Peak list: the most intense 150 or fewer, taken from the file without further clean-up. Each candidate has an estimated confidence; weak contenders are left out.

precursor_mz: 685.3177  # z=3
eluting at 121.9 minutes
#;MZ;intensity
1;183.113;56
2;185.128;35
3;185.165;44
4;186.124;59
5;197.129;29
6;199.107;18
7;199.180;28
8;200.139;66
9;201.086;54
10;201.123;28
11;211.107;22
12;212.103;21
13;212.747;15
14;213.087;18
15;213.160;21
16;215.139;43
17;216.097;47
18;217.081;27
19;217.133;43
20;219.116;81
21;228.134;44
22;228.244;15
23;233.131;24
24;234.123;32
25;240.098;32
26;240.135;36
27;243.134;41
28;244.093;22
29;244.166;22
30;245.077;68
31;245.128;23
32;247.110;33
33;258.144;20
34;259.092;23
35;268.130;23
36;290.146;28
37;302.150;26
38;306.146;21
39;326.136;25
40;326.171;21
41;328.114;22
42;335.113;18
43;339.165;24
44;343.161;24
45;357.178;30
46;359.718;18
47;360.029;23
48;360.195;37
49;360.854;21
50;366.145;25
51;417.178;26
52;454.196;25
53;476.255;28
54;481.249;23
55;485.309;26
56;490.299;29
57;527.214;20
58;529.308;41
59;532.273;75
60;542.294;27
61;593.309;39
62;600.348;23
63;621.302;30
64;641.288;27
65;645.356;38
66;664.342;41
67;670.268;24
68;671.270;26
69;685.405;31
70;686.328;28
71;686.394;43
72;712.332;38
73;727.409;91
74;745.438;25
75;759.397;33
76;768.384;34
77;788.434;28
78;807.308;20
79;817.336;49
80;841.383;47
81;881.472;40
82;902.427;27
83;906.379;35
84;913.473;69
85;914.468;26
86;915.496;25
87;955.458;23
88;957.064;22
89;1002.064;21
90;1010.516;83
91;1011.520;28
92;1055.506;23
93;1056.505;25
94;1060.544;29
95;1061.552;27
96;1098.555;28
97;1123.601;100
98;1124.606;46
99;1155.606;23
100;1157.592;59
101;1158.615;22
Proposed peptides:
* QVDEESFAM(ox)LENIGKEQA: 90%
Mods: oxidation on M9 | Monoisotopic mass: 2052.9310 Da | Precursor mass error: +0.1 ppm | Explained intensity: 16% | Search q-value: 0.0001 | From protein: Fumarate hydratase class I (fumA, Q8KE57) | Species: Chlorobaculum tepidum | Measured neutral mass: 2052.931 Da
Assignments:
* 532.273 = y5
* 200.139 = a2
* 201.086 = y2-NH3
* 817.336 = b7-H2O
* 228.134 = b2
* 645.356 = y6
* 906.379 = b8
* 759.397 = y7
* 326.136 = b3-NH3
* 454.196 = b4-H2O
* 670.268 = b6-H2O
* 343.161 = b3
* 1155.606 = y11-CH4SO
* 211.107 = b2-NH3

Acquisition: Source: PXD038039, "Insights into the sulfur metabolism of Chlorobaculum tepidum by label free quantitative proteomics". The sample derives from Chlorobaculum tepidum TLS. The sample: material: whole cell lysate; time: 20 hours post incubation. The proteins were cleaved with trypsin. The experiment used HCD for fragmentation.